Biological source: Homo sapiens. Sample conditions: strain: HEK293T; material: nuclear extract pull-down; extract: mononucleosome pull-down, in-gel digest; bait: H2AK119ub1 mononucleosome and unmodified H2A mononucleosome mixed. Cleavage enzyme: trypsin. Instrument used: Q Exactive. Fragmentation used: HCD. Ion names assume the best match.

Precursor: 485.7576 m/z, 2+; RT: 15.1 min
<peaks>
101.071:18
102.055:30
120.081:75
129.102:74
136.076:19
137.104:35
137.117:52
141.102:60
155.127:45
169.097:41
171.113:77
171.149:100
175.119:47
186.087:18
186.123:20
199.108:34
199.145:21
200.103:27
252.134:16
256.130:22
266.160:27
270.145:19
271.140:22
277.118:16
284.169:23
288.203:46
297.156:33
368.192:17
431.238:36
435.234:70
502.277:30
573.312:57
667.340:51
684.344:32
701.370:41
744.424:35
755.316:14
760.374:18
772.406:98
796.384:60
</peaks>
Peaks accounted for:
y1 +K(+8.01) 155.127
y2 +E 284.169
y3 +F 431.238
y4 +A 502.277
y5 +A 573.312
y6 +Q 701.370
y7 +A 772.406
y8++ +P 435.234
b2 +TP 199.108
b3 +A 270.145
y1-H2O 137.117
y2-H2O 266.160
y6-NH3 684.344
b3-H2O 252.134
a2 171.113
internal PA-CO 141.102
internal PA 169.097
internal AQ 200.103
internal AQA 271.140
internal FE 277.118
internal PAQ 297.156
internal PAQA 368.192
imm(Q) 101.071
imm(E) 102.055
imm(F) 120.081
Likeliest peptide: TPAQAAFEK(+8.01) 99%
Modifications: a heavy SILAC label on K9; Theoretical neutral mass: 969.5011 Da; Backbone bonds with an ion: 8 of 8; Species: Homo sapiens; Neutral mass: 969.501 Da